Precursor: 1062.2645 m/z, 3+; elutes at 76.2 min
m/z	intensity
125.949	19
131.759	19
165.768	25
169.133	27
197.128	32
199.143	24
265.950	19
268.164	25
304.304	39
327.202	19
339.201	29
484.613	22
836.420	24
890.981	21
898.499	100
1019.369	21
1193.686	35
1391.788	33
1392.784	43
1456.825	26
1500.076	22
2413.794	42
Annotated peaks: 898.50 (y10), 1193.69 (y13), 1391.79 (y15), 199.14 (b2), 327.20 (b3), 836.42 (b8), 268.16 (internal PVA), 339.20 (internal PVAA), 1392.78 (y15 isotope)
Assignment: VVQSFSTSKPPAILPVAAPTPVVPSSAPAAVAK
Chance of being right: 0.60
Alternative assignments: n/a
Precursor neutral mass: 3183.772 Da

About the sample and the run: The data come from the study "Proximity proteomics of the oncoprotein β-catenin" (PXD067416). Derived from Homo sapiens. Experimental condition: strain: HEK293T; material: cells, streptavidin pull-down of biotinylated proteins; treatment: biotin; dose: 500 µM biotin; time: 0.5 h biotin labelling; medium: DMEM with 10% fetal bovine serum. enzyme=trypsin. Mass spectrometer LTQ Orbitrap Velos, fragmentation HCD.